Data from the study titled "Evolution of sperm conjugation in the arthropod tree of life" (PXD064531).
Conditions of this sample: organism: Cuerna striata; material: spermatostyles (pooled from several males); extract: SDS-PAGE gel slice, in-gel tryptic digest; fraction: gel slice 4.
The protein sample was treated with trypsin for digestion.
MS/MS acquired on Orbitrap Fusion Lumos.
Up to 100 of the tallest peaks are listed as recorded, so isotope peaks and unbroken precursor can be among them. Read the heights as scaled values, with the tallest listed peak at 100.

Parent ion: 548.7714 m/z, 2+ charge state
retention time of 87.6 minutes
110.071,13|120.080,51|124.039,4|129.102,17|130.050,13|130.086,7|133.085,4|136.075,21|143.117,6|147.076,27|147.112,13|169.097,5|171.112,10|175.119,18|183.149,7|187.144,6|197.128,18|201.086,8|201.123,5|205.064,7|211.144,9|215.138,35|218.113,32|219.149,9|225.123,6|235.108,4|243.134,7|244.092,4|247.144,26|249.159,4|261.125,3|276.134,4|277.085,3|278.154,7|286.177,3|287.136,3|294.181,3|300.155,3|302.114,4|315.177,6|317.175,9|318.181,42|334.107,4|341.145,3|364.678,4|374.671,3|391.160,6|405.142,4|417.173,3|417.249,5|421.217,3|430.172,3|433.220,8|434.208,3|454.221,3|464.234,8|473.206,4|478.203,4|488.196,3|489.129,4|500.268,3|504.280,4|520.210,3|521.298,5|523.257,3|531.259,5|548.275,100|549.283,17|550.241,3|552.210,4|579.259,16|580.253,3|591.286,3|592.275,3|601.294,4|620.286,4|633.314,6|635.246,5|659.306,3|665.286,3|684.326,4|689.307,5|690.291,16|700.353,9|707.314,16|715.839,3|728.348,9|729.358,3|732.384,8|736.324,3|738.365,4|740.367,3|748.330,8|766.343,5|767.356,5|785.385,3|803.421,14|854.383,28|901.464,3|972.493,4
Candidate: GM(ox)EAFLTIAQ, very strong
Calculated monoisotopic mass: 1095.5270 Da; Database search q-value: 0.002; Source protein: Cytosol aminopeptidase domain-containing protein (g.27273, A0A1B6GLC1); Order not shown by the fragments: G1-M2, L6-T7
Peaks accounted for:
mz,ion
120.08,imm F
130.05,y1-NH3
147.08,y1
201.09,y2-NH3
205.06,b2
218.11,y2
286.18,int TIA
334.11,b3
341.15,b4-CH4SO
405.14,b4
552.21,b5
601.29,b6-CH4SO
748.33,b7-H2O
766.34,b7